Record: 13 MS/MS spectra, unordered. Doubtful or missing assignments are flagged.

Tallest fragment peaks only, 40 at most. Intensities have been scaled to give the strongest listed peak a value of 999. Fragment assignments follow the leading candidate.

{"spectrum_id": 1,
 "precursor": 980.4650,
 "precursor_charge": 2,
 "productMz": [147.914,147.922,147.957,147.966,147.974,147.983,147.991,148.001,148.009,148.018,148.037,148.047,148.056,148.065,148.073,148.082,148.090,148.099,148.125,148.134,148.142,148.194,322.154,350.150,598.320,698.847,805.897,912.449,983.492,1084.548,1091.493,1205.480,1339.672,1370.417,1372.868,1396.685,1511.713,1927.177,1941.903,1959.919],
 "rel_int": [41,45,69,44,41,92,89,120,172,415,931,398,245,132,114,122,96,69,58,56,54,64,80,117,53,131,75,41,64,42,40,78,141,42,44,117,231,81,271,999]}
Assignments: y7 = 912.449 | y8 = 983.492 | y9 = 1084.548 | y12 = 1339.672 | y13 = 1396.685 | y13++ = 698.847 | y14 = 1511.713 | y15++ = 805.897 | b2 = 350.150 | a2 = 322.154 | precursor = 1959.919
Interpretation: WYVDGPASTAFQEHVSR(+10) - 0.90
Modifications: a heavy SILAC label on R17
Calculated monoisotopic mass: 1958.9150 Da
Explained intensity: 33%

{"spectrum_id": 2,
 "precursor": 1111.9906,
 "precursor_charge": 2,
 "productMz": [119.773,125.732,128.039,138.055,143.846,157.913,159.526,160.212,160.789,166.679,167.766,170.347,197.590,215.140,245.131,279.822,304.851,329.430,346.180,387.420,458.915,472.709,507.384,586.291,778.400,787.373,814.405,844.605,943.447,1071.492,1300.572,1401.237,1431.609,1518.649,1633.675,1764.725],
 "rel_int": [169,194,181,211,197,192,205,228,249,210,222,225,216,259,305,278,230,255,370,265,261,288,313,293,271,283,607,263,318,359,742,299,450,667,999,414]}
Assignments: y6 = 586.291 | y8 = 814.405 | y9 = 943.447 | y10 = 1071.492 | y12 = 1300.572 | y13 = 1431.609 | y14 = 1518.649 | y15 = 1633.675 | y16 = 1764.725 | b2 = 245.131 | b3 = 346.180 | int TI = 215.140
Interpretation: LMTIMDSMNDQELDSTDGAK(+8) - 0.99
Modifications: a heavy SILAC label on K20
Calculated monoisotopic mass: 2221.9632 Da
Explained intensity: 50%

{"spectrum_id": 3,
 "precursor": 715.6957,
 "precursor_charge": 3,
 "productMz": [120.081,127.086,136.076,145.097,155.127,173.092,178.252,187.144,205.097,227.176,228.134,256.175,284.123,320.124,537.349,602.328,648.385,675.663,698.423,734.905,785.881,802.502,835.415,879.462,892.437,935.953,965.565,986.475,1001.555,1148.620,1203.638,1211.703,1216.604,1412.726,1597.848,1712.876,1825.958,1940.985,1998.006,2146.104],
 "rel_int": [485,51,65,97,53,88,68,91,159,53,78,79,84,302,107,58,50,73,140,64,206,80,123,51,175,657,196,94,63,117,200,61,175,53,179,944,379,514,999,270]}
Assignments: y1 = 155.127 | y2 = 256.175 | y5 = 537.349 | y7 = 802.502 | y8 = 965.565 | y10 = 1211.703 | y12++ = 734.905 | y13 = 1597.848 | y14 = 1712.876 | y15 = 1825.958 | y16 = 1940.985 | y17 = 1998.006 | b2 = 205.097 | b3 = 320.124 | y6-H2O = 648.385 | imm. F = 120.081 | imm. Y = 136.076
Interpretation: FGDLDEQEFVYK(+8)EPAITK(+8) - 0.99
Modifications: a heavy SILAC label on K12 and a heavy SILAC label on K18
Calculated monoisotopic mass: 2144.0648 Da
Explained intensity: 61%

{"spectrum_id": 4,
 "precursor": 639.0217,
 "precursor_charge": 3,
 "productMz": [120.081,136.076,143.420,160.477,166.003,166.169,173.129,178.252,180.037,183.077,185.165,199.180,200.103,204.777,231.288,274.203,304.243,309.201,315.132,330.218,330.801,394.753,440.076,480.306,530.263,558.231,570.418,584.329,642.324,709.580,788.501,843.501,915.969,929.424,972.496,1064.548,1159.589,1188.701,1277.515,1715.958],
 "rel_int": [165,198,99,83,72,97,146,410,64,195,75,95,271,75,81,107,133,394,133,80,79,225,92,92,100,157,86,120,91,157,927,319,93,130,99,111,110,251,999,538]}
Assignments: y3 = 309.201 | y7 = 788.501 | y7++ = 394.753 | y11 = 1188.701 | y16 = 1715.958 | b2 = 200.103 | b3 = 315.132 | b9 = 929.424 | b2-NH3 = 183.077 | int VPFK(+8) = 480.306 | imm. F = 120.081
Interpretation: AQDEGLLSDVVPFK(+8)VPGK(+8) - 0.90
Modifications: a heavy SILAC label on K14 and a heavy SILAC label on K18
Calculated monoisotopic mass: 1914.0433 Da
Explained intensity: 43%

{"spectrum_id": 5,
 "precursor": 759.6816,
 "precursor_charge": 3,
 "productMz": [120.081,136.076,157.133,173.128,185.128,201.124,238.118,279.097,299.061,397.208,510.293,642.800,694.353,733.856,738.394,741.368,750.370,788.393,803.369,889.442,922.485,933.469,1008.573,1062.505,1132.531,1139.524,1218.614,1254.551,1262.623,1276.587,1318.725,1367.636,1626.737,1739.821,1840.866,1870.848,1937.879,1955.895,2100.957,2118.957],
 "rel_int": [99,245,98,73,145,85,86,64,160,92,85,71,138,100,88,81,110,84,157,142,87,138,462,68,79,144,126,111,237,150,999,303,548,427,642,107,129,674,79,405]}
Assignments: y1 = 185.128 | y10 = 1139.524 | y11 = 1254.551 | y12 = 1367.636 | y13++ = 733.856 | y14 = 1626.737 | y15 = 1739.821 | y16 = 1840.866 | y17 = 1955.895 | y18 = 2118.957 | y17-H2O = 1937.879 | y18-H2O = 2100.957 | int YD = 279.097 | imm. Y = 136.076
Interpretation: ASYDTLC(cam)VLDGDK(+8)DSVNC(cam)AR(+10) - 0.99
Modifications: carbamidomethylation on C7, a heavy SILAC label on K13, carbamidomethylation on C18 and a heavy SILAC label on R20
Calculated monoisotopic mass: 2276.0168 Da
Explained intensity: 49%

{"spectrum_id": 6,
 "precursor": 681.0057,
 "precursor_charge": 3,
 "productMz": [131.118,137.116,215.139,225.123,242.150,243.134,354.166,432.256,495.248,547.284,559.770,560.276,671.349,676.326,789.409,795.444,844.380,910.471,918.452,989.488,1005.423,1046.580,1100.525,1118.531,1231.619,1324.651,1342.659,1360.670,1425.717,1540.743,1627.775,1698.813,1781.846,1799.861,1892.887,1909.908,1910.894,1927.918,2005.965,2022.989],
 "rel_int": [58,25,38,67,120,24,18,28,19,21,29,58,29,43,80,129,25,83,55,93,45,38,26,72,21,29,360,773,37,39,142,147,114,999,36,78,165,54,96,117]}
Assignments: y7 = 795.444 | y8 = 910.471 | y9 = 1046.580 | y12 = 1425.717 | y13 = 1540.743 | y14 = 1627.775 | y15 = 1698.813 | y17 = 1927.918 | b2 = 242.150 | b16 = 1799.861 | y1-H2O = 137.116 | y17-H2O = 1909.908 | y17-NH3 = 1910.894 | b2-NH3 = 225.123 | b16-H2O = 1781.846
Interpretation: LQTASDESYK(+8)DPTNIQSK(+8) - 0.99
Modifications: a heavy SILAC label on K10 and a heavy SILAC label on K18
Calculated monoisotopic mass: 2039.9982 Da
Explained intensity: 50%

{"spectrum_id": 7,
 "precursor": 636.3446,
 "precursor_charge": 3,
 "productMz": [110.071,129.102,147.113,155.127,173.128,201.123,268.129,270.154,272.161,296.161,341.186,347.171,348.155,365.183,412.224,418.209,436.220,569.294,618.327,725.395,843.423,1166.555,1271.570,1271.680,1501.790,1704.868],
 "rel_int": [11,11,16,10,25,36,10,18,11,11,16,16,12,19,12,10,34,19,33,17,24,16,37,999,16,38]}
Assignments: no assignments
Interpretation: unidentified

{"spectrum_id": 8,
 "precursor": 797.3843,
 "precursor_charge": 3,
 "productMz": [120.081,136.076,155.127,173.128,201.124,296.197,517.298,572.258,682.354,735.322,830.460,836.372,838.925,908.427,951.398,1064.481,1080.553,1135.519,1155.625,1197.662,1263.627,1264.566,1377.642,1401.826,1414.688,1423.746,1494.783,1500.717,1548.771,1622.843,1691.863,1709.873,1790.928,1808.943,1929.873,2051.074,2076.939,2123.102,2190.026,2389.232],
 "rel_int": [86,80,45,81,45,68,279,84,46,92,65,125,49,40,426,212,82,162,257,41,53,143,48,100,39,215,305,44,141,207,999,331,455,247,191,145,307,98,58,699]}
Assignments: y1 = 155.127 | y4 = 517.298 | y7 = 830.460 | y9 = 1080.553 | y13 = 1500.717 | y17 = 1929.873 | y18 = 2076.939 | y19 = 2190.026 | b2 = 201.124 | b3-H2O = 296.197 | a2 = 173.128 | imm. F = 120.081 | imm. Y = 136.076
Interpretation: LSIFDANESGFESYEALPQHK(+8) - 0.90
Modifications: a heavy SILAC label on K21
Calculated monoisotopic mass: 2389.1318 Da
Explained intensity: 20%

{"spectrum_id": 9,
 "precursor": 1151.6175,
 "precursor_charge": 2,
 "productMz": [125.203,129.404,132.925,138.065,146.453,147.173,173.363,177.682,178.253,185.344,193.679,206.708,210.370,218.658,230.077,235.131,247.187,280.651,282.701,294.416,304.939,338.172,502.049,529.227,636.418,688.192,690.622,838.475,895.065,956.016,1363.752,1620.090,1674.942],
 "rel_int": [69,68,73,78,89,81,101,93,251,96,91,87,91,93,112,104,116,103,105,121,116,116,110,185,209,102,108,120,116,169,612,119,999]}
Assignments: y6 = 636.418 | y13 = 1363.752 | y16 = 1674.942 | b2 = 230.077 | b5 = 529.227
Interpretation: DNLGEVPLTPTEEASLPLAVTK(+8) - 0.60 / something else - 0.40

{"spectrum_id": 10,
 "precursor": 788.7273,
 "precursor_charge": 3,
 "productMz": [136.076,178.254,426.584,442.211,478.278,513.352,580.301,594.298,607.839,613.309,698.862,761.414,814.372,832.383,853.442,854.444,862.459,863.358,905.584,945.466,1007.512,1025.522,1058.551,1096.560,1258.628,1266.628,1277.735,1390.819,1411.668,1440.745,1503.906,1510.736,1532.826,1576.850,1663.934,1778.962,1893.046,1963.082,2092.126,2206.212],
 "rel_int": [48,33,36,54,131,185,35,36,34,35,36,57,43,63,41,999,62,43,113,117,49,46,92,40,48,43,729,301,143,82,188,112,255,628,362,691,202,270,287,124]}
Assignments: y3 = 442.211 | y7 = 854.444 | b5 = 478.278 | b7 = 761.414 | b8 = 862.459 | b9 = 1025.522 | b10 = 1096.560 | b11++ = 613.309 | b13 = 1411.668 | b14 = 1510.736 | b9-H2O = 1007.512 | imm. Y = 136.076
Interpretation: HLGGIPWTYAEDAVPTLTPC(cam)R(+10) - 0.90
Modifications: carbamidomethylation on C20 and a heavy SILAC label on R21
Calculated monoisotopic mass: 2363.1608 Da
Explained intensity: 26%

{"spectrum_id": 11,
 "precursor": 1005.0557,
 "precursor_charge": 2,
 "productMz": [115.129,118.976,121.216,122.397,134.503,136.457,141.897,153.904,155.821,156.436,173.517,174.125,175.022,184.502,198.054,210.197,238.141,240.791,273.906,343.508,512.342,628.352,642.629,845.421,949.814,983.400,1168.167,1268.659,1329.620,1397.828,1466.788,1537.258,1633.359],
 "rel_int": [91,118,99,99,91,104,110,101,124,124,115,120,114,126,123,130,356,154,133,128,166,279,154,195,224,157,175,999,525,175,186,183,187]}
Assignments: y6 = 628.352 | y14 = 1466.788 | b13 = 1268.659
Interpretation: SSLVGVVVPDTDVLPSFAAK(+8) - 0.45 / something else - 0.55

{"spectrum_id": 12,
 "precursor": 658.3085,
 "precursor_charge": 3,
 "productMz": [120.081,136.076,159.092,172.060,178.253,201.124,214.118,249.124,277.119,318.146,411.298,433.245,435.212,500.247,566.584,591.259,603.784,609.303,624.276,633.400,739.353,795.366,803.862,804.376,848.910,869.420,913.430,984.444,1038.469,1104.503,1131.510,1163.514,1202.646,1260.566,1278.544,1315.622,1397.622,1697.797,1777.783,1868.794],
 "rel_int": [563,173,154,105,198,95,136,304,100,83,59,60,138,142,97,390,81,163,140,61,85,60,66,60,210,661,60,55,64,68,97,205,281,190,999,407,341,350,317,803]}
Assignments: y4 = 609.303 | y6 = 869.420 | y6++ = 435.212 | y7 = 984.444 | y8 = 1131.510 | y9 = 1260.566 | y10 = 1397.622 | y13++ = 848.910 | y14++ = 913.430 | b2 = 277.119 | b9 = 1104.503 | b13-H2O++ = 804.376 | a2 = 249.124 | imm. F = 120.081 | imm. Y = 136.076
Interpretation: FESVIHEFDPYFNYR(+10) - 0.99
Modifications: a heavy SILAC label on R15
Calculated monoisotopic mass: 1971.9031 Da
Explained intensity: 37%

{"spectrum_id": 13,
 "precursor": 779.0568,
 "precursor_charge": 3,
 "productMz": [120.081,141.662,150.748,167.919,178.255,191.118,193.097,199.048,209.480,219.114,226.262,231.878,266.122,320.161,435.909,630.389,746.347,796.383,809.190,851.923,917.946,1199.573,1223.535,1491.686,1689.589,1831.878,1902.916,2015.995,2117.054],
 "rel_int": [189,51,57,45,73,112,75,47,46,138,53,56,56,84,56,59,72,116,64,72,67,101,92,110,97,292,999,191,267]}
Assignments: y9 = 1199.573 | y13++ = 851.923 | y14 = 1831.878 | y15 = 1902.916 | y16 = 2015.995 | y17 = 2117.054 | b2 = 219.114 | b3 = 320.161 | a2 = 191.118 | imm. F = 120.081
Interpretation: FATLAELVQYYMEH(cam)HGQLK - 0.15 / FATLAELVQYYMEHH(cam)GQLK - 0.15 / FATLAELVQYYM(cam)EHHGQLK - 0.05 / something else - 0.65
Same sequence; the site is what is uncertain.

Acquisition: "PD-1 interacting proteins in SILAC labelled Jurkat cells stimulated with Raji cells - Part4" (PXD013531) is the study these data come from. Sample: Homo sapiens. The study identifies proteins that interact with PD-1 in Jurkat T cells expressing Twin-Strep-tagged PD-1 after contact with SILAC heavy-labelled Raji B cells, expressing or lacking PD-L1, that present the superantigen SEE. Cells were analysed before stimulation and after 2 min of stimulation, in three independent replicates. Jurkat-PD-1-OST cells mixed with SILAC heavy (Lys8/Arg10) Raji cells plus SEE, lysed in n-dodecyl-β-maltoside, Strep-Tactin affinity purification, trypsin digestion; Orbitrap Fusion Lumos HCD data-dependent acquisition. Digestion enzyme: trypsin. Acquisition instrument: Orbitrap Fusion Lumos. Charge deconvolution was applied to those fragments whose charge was readable.